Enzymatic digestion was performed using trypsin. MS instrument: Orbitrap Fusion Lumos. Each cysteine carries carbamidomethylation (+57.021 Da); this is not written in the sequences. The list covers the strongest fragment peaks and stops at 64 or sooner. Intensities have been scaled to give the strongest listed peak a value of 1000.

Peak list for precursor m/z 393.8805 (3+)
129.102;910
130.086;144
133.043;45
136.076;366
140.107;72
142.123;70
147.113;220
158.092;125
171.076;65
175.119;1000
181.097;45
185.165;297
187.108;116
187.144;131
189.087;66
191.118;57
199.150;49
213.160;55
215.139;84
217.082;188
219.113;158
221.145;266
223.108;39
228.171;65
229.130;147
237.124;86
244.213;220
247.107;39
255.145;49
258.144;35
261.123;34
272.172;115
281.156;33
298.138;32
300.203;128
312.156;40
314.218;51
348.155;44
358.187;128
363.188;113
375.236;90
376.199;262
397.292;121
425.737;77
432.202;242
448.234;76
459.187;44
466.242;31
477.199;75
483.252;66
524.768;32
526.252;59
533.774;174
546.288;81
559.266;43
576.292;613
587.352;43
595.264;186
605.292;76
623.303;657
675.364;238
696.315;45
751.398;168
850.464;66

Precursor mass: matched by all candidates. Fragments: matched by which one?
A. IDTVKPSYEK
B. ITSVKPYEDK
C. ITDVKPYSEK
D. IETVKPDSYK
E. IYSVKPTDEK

C, that is, ITDVKPYSEK. How many b and y ions does each candidate match? 9 for A, 4 for B, 12 for C, 2 for D and 2 for E.

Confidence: 99%
Peaks accounted for:
129.10	y1-H2O
130.09	y1-NH3
136.08	imm. Y
147.11	y1
187.14	a2
215.14	b2
258.14	y2-H2O
312.16	y5 2+
348.16	internal PYS
363.19	y3
376.20	y6 2+
425.74	y7 2+
477.20	internal PYSE
483.25	y8 2+
524.77	y9-H2O 2+
526.25	y4
533.77	y9 2+
605.29	y5-H2O
623.30	y5
751.40	y6
850.46	y7